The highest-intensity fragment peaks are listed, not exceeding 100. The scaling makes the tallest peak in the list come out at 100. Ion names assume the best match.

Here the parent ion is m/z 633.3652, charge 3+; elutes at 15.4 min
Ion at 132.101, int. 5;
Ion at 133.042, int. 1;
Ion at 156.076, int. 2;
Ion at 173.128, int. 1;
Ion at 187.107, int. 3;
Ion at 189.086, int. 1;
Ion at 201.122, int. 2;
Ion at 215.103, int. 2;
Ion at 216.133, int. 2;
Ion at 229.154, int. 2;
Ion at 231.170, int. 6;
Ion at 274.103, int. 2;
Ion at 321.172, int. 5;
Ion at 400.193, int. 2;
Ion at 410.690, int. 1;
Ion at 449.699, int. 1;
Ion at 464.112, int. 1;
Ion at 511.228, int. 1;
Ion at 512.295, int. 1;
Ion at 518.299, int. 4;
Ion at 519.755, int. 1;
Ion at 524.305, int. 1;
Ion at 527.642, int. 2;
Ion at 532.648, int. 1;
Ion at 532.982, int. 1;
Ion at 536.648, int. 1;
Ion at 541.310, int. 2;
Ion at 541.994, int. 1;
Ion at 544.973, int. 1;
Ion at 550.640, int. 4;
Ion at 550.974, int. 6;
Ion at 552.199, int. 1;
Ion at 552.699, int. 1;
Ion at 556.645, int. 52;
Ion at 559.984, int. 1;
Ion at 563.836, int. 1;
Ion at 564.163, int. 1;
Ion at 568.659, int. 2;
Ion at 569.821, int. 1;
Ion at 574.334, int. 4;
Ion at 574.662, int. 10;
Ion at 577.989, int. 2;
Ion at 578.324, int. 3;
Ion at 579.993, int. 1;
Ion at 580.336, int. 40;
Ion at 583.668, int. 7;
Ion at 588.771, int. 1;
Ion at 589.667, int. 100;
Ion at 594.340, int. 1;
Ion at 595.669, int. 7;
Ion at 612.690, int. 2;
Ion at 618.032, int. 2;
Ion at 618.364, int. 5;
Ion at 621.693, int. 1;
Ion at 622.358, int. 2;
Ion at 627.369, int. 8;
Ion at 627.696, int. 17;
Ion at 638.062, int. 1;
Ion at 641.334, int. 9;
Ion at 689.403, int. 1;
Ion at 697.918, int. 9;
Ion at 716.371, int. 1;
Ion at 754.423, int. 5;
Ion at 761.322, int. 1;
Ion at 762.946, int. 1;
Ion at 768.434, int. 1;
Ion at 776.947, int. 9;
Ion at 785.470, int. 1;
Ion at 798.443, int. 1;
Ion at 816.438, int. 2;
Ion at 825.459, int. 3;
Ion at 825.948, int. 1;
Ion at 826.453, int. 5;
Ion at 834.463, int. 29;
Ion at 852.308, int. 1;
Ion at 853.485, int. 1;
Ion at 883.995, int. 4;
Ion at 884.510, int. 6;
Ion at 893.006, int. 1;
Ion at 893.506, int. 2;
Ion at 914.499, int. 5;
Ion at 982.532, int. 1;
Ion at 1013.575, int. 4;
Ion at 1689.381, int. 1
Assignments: 132.101 y1; 231.170 y2; 274.103 int(SAD); 321.172 b6++; 400.193 b4; 563.836 y10-H2O++; 569.821 b10++; 627.369 prec-H2O+++; 627.696 prec-NH3+++; 641.334 b6; 689.403 b12-NH3++; 697.918 b12++; 754.423 b7; 768.434 b14-NH3++; 776.947 b14++; 825.459 b15-H2O++; 825.948 b15-NH3++; 834.463 b15++; 853.485 b8; 883.995 b16++; 982.532 b9
Peptide call: GARDIQIVERKKSADVL (high)
PTMs: none; Chemical formula: C81H144N26O26; Precursor error: -0.4 ppm; Share of listed intensity explained: 27%; Bonds covered: 10 of 16; Organism: Mus musculus; Precursor neutral mass: 1897.074 Da; Cleavage: one end was not made by the enzyme; Order not fixed by the main ion series: G1-D4, I5-Q6, S13-A14

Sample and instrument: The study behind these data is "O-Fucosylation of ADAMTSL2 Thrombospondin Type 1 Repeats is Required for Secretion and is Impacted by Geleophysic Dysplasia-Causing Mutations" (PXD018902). Source species: Mus musculus. Conditions of this sample: strain: HEK293T (expression host); material: purified recombinant ADAMTSL2-Myc-6xHis protein. Digestion of the proteins employed chymotrypsin. The mass spectrometer used was Q Exactive, with HCD as the fragmentation method.